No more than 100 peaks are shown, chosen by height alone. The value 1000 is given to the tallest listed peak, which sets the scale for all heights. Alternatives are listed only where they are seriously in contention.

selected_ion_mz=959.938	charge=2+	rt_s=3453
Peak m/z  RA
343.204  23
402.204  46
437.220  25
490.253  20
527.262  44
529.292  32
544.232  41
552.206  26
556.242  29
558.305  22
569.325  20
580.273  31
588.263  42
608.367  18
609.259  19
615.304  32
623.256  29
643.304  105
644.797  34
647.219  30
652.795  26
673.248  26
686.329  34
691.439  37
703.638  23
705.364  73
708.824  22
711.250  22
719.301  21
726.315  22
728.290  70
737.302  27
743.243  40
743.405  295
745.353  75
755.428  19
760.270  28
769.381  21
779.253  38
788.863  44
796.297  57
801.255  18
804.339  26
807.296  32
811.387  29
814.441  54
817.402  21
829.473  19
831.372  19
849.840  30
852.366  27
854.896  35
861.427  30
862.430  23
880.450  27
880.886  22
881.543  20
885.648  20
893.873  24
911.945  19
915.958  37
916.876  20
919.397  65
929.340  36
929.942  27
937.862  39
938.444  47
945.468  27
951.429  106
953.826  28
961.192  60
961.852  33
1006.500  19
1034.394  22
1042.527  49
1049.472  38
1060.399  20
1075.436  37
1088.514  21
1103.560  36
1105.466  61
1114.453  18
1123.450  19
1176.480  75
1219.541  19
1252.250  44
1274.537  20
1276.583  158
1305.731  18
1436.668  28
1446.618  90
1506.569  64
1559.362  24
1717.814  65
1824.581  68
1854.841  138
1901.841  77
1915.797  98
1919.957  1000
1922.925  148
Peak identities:
490.253	y4
743.405	y7 +PGV
814.441	y8 +A
1276.583	y12
745.353	y14++ +NV
544.232	b6
643.304	b7 +V
919.397	b9 +EM[+15.9949]
1034.394	b10 +D
1105.466	b11 +A
1176.480	b12 +A
951.429	parent-NH3++
Leading candidate: TGGDVNVEM[+15.9949]DAAPGVDLSR
Probability: 0.70
Could also be: none found

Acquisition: This sample is of Homo sapiens origin. Protease: trypsin. Recorded on timsTOF Pro 2.